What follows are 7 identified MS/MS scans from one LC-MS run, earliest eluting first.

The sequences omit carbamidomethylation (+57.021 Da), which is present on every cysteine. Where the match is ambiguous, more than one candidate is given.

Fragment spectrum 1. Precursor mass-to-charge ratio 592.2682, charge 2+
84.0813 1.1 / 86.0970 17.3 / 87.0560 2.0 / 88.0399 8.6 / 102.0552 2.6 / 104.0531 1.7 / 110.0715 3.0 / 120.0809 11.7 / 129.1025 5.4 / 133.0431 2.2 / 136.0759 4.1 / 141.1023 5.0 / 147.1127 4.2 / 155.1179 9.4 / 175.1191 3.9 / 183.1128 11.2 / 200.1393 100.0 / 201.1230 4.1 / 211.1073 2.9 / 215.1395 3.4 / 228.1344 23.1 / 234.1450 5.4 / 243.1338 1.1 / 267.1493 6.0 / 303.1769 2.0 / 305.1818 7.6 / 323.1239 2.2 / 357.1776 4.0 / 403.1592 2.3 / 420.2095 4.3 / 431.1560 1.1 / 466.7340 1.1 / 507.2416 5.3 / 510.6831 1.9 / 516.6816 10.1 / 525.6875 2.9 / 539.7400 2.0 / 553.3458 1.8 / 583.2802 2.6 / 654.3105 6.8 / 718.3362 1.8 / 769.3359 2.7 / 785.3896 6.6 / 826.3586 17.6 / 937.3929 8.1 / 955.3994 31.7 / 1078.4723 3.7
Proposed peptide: NIEGDFSDASK as its M+1 isotope, 0.99
Bond coverage: 9 of 10; From protein: Uncharacterized protein (PSYICH_LOCUS10557, A0A9P0D1B3); Residues: 86-96
What each peak is:
m/z 200.14: a2
m/z 955.40: y9
m/z 228.13: b2
m/z 826.36: y8
m/z 86.10: immonium L/I
m/z 120.08: immonium F
m/z 88.04: immonium D
m/z 937.39: y9-H2O
m/z 305.18: y3
m/z 654.31: y6
m/z 234.15: y2
m/z 129.10: y1-H2O
m/z 507.24: y5
m/z 420.21: y4
m/z 147.11: y1
m/z 357.18: b3
m/z 215.14: IE-CO internal
m/z 211.11: b2-NH3
m/z 769.34: y7
m/z 102.06: immonium E
m/z 87.06: a1
m/z 84.08: immonium K-NH3
m/z 243.13: IE internal

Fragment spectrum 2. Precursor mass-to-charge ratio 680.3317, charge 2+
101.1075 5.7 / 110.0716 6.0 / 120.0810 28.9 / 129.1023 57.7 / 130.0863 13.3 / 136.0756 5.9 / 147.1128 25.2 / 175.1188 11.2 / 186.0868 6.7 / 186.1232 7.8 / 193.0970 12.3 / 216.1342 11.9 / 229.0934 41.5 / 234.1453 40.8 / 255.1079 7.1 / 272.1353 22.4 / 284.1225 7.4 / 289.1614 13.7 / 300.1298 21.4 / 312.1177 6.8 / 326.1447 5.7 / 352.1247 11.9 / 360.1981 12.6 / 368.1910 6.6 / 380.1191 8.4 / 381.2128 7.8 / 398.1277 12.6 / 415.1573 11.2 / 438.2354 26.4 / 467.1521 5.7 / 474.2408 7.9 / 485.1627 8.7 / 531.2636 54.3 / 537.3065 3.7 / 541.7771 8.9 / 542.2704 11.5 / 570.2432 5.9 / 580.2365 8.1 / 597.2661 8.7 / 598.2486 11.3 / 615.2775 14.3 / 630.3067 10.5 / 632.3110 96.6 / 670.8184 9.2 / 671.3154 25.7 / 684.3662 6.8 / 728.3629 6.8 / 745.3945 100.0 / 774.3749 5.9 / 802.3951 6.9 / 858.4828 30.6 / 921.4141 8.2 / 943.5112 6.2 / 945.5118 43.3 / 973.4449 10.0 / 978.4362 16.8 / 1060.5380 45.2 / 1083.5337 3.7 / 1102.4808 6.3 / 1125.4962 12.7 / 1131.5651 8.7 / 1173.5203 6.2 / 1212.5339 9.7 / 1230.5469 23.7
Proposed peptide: KGAECEFVGFSK as its M+1 isotope, 0.90
Bond coverage: 10 of 11; From protein: Elongation factor Tu (PSYICH_LOCUS1584, A0A9P0G7E2); Residues: 290-301
What each peak is:
m/z 129.10: y1-H2O
m/z 234.15: y2
m/z 120.08: immonium F
m/z 438.24: y4
m/z 671.32: prec-NH3^2+
m/z 147.11: y1
m/z 1230.55: y11
m/z 978.44: b9
m/z 130.09: y1-NH3
m/z 1125.50: b10
m/z 216.13: y2-H2O
m/z 973.44: y8
m/z 1212.53: b11
m/z 670.82: prec-H2O^2+
m/z 921.41: b8
m/z 381.21: y3
m/z 186.12: b2
m/z 684.37: y6
m/z 368.19: b4-H2O
m/z 1102.48: y9
m/z 1173.52: y10
m/z 101.11: a1
m/z 537.31: y5

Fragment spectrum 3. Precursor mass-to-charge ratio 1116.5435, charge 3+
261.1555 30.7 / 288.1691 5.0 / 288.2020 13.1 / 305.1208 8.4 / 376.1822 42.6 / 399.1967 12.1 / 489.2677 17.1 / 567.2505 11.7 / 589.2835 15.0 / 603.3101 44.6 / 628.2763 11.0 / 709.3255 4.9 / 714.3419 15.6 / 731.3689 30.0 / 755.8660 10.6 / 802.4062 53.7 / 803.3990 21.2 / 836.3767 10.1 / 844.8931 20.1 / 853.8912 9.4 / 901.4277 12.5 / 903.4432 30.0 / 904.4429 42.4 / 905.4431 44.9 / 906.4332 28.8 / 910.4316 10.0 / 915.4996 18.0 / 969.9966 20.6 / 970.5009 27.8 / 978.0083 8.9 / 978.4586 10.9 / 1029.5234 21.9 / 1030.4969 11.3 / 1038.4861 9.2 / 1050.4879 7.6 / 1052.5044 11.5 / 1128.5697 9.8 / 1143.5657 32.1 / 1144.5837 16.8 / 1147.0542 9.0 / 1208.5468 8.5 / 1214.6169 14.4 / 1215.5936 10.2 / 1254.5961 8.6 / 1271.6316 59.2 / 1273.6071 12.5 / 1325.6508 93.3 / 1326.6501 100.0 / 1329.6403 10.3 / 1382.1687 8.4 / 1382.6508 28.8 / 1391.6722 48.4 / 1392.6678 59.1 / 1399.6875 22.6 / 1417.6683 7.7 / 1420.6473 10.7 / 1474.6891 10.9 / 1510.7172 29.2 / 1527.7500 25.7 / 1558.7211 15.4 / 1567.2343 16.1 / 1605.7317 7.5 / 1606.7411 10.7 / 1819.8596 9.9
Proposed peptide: NVGQNADNQIHQTGQTIQQGANNLAQNIDNK as its M+1 isotope, 0.99
Bond coverage: 21 of 30; From protein: Uncharacterized protein (PSYICH_LOCUS7382, A0A9P0GE83); Residues: 155-185
What each peak is:
m/z 1271.63: y12
m/z 802.41: y7
m/z 603.31: y5
m/z 376.18: y3
m/z 1143.57: y10
m/z 261.16: y2
m/z 731.37: y6
m/z 1510.72: y14-NH3
m/z 1382.65: y13-NH3
m/z 1527.75: y14
m/z 1399.69: y13
m/z 1029.52: y9
m/z 844.89: b16-H2O^2+
m/z 915.50: y8
m/z 489.27: y4
m/z 1567.23: y29^2+
m/z 714.34: y6-NH3
m/z 1558.72: y29-NH3^2+
m/z 1214.62: y11
m/z 901.43: b17-H2O^2+
m/z 399.20: b4
m/z 567.25: b6-NH3
m/z 1474.69: y27^2+
m/z 1420.65: b13
m/z 1606.74: b15 13C
m/z 755.87: y14-NH3^2+
m/z 910.43: b17^2+
m/z 1819.86: b17
m/z 853.89: b16^2+
m/z 1038.49: b19^2+
m/z 1147.05: y21^2+
m/z 1254.60: y12-NH3
m/z 1382.17: y25^2+
m/z 1417.67: y26^2+
m/z 1605.73: b15

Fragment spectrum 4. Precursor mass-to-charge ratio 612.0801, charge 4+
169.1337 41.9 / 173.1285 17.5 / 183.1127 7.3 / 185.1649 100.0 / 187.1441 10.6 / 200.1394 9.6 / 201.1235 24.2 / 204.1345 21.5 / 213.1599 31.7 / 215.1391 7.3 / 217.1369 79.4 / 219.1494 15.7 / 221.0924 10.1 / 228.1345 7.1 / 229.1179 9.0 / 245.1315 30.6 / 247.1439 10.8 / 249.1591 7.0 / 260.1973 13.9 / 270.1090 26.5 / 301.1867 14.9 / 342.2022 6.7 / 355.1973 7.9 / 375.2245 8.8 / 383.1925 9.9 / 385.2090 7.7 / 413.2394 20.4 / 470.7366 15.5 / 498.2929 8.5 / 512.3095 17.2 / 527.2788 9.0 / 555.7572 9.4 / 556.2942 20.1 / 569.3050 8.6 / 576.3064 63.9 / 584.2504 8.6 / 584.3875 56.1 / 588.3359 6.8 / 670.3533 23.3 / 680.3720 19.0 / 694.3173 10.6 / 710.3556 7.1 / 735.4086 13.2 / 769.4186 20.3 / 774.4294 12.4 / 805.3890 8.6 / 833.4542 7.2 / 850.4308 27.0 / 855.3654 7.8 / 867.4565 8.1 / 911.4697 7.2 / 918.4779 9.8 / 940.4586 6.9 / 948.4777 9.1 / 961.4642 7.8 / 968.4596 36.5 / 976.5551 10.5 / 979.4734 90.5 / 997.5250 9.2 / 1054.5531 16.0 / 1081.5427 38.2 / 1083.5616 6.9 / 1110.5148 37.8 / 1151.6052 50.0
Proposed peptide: VIYGSPAHQGGLLPGDIVTHIDGK as its M+1 isotope, 0.90
Bond coverage: 8 of 23; From protein: Serine protease HTRA2, mitochondrial (PSYICH_LOCUS349, A0A9P0CDE9); Residues: 343-366
What each peak is:
m/z 185.16: a2
m/z 576.31: y11^2+
m/z 1151.61: y11
m/z 213.16: b2
m/z 270.11: PGD internal
m/z 670.35: y6
m/z 204.13: y2
m/z 769.42: y7
m/z 1054.55: y10
m/z 383.19: LPGD internal
m/z 997.53: y9
m/z 569.31: y5
m/z 385.21: GDIV internal
m/z 228.13: GGL internal

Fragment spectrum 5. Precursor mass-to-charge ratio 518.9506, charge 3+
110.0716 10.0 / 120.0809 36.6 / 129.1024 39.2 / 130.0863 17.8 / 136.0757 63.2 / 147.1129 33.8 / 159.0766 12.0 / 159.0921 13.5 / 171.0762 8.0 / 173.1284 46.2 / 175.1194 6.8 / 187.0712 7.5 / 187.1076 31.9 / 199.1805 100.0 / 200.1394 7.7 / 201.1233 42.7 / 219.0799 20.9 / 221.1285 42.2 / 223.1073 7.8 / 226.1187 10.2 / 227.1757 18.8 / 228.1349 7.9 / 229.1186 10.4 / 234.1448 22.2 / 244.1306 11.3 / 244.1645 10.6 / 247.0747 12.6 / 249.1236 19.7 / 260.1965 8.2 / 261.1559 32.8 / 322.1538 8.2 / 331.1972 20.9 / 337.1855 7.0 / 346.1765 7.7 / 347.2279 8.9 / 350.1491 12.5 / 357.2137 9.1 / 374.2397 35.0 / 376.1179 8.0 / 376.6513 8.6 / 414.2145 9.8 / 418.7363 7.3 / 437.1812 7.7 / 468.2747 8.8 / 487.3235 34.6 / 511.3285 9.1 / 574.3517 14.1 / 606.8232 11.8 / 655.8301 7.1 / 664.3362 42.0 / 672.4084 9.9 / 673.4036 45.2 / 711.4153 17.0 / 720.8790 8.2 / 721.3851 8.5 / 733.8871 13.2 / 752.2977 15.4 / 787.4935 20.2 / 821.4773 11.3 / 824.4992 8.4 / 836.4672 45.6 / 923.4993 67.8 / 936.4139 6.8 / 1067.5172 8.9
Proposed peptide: LIDMEQLHSIINK as its M+1 isotope, 0.99
Bond coverage: 10 of 12; From protein: Peptidase M16C associated domain-containing protein (PSYICH_LOCUS8755, A0A9P0CYU9); Residues: 379-391
What each peak is:
m/z 199.18: a2
m/z 664.34: y11^2+
m/z 129.10: y1-H2O
m/z 374.24: y3
m/z 487.32: y4
m/z 147.11: y1
m/z 261.16: y2
m/z 227.18: b2
m/z 130.09: y1-NH3
m/z 711.42: y6
m/z 574.35: y5
m/z 606.82: y10^2+
m/z 244.13: y2-NH3
m/z 244.16: y4^2+
m/z 110.07: immonium H
m/z 357.21: y3-NH3
m/z 1067.52: b9
m/z 721.39: y12^2+ 13C
m/z 824.50: y7
m/z 720.88: y12^2+
m/z 376.12: DME internal
m/z 655.83: y11-NH3^2+

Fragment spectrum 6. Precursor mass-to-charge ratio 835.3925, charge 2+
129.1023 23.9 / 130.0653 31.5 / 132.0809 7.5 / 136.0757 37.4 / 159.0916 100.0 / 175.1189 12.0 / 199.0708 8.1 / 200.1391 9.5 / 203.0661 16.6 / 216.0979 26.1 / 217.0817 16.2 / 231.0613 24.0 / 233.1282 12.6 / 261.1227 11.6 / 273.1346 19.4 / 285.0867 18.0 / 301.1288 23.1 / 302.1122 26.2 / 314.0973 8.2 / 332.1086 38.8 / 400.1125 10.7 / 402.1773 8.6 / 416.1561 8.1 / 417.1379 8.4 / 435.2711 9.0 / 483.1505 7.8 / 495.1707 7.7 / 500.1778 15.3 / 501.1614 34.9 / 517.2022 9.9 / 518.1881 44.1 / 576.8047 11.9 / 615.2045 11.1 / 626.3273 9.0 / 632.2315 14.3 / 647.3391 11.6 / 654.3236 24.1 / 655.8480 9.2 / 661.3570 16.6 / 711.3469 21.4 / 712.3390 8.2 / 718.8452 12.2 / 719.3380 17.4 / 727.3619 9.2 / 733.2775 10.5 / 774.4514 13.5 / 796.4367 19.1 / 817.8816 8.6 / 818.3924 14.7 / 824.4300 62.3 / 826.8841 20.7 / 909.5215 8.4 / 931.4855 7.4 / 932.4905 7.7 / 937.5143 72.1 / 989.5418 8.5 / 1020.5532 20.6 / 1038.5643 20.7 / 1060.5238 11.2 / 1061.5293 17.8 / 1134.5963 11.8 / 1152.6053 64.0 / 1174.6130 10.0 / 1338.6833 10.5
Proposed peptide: SDEYIELVNSDIDR as its M+2 isotope, 0.90
Bond coverage: 8 of 13; From protein: Uncharacterized protein (PSYICH_LOCUS8736, A0A9P0GG16); Residues: 587-600
What each peak is:
m/z 332.11: b3
m/z 136.08: immonium Y
m/z 1061.53: y9 13C
m/z 719.34: y6
m/z 203.07: b2
m/z 818.39: y7
m/z 175.12: y1
m/z 1060.52: y9
m/z 314.10: b3-H2O
m/z 932.49: y8 13C
m/z 495.17: b4
m/z 931.49: y8

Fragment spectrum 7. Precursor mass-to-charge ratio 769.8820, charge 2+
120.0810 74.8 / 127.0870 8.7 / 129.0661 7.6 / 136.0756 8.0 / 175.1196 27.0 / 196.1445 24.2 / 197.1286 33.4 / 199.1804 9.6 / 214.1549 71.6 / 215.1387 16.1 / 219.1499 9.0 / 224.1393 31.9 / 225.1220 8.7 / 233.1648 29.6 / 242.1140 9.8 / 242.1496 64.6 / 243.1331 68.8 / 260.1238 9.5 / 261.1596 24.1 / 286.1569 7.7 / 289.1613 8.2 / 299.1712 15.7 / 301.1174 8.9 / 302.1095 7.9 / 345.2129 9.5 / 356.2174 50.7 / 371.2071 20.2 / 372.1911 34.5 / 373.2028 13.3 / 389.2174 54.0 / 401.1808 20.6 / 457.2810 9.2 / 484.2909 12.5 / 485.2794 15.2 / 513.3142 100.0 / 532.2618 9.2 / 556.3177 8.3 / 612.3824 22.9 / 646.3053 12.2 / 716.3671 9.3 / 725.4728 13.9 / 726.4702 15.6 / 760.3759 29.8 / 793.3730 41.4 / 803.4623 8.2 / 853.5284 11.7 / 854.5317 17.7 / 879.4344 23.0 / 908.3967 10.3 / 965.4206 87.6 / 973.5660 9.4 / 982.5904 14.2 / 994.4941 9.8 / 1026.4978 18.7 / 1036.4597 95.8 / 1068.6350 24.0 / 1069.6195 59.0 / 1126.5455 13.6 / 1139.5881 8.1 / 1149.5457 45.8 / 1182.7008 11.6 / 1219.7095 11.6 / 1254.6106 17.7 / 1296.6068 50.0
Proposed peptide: QLFLAGDFNGWNR as its M+1 isotope, 0.99
Bond coverage: 10 of 12; From protein: 1,4-alpha-glucan branching enzyme (PSYICH_LOCUS12677, A0A9P0GJT3); Residues: 87-99
What each peak is:
m/z 1036.46: y9
m/z 965.42: y8
m/z 120.08: immonium F
m/z 214.15: a2
m/z 242.15: b2
m/z 389.22: b3
m/z 1296.61: y11
m/z 1149.55: y10
m/z 793.37: y6
m/z 372.19: b3-NH3
m/z 224.14: b2-H2O
m/z 760.38: prec-H2O^2+
m/z 233.16: LF-CO internal
m/z 175.12: y1
m/z 261.16: LF internal
m/z 371.21: b3-H2O
m/z 485.28: b4-NH3
m/z 484.29: b4-H2O
m/z 646.31: y5
m/z 908.40: y7
m/z 532.26: y4
m/z 225.12: b2-NH3
m/z 556.32: b5-NH3
m/z 289.16: y2
m/z 129.07: AG internal

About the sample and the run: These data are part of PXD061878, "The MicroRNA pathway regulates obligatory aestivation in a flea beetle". The specimen is from Psylliodes chrysocephalus. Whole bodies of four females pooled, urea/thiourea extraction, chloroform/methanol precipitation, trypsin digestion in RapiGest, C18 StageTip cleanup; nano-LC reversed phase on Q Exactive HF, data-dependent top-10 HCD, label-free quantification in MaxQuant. Sample conditions: material: whole body, adult females (pool of 4). The digestion used trypsin. Acquired with HCD fragmentation.